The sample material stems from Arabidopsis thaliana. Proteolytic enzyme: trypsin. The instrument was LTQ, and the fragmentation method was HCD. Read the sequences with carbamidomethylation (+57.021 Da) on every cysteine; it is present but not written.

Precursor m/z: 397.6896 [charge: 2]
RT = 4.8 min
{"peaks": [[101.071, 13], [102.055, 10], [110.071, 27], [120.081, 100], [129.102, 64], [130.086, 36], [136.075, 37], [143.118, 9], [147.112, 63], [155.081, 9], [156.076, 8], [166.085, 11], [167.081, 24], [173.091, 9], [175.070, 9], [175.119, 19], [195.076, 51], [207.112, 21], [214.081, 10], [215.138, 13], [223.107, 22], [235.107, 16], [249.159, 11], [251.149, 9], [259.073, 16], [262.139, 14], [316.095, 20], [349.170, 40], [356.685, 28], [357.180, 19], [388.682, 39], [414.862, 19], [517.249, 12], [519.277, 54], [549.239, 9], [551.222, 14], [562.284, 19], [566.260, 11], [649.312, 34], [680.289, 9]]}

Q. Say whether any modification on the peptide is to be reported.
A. Yes, it carries oxidation on M2.

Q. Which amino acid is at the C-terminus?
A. That is lysine (K).

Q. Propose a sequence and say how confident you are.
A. QM(ox)GLSDK
Match probability: 0.98

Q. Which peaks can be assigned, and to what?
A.
| m/z | ion |
|---|---|
| 129.102 | y(1)-H2O+ |
| 147.112 | y(1)+ |
| 519.277 | y(5)+ |
| 349.170 | y(3)+ |
| 388.682 | precursor-H2O++ |
| 130.086 | y(1)-NH3+ |
| 316.095 | b(3)-NH3+ |
| 259.073 | b(2)-NH3+ |
| 262.139 | y(2)+ |
| 101.071 | a(1)+ |

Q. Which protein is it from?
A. L-ascorbate peroxidase 1, cytosolic (APX1, Q05431), residues 148 to 154 (shared; other genes: 1).

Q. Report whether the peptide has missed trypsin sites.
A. No missed sites.

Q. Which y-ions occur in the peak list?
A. y1, y2, y3 and y5.

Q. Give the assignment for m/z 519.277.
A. m/z 519.277: y(5)+, the last 5 residues (GLSDK), charge 1+.